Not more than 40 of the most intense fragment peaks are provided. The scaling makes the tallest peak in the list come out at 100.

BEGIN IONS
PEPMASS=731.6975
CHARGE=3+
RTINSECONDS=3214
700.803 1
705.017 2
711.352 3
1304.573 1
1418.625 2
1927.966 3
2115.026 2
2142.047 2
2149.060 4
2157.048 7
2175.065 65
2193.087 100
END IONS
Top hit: QHNQDLINSSKDLTVLTTK with a calcium ion in place of two protons (+37.947 Da); the site is not settled [unlikely]
Observed mass: 2192.071 Da
Interpreted peaks:
ion	m/z
b12-18(2+)	700.803
b12	1418.625
y17	1927.966
prec	2193.087

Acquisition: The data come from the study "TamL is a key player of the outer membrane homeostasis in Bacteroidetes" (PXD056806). Origin (species): Flavobacterium johnsoniae. Experimental condition: medium: CYE medium. Protease for the digest: trypsin. What were the spectra measured on? timsTOF Pro.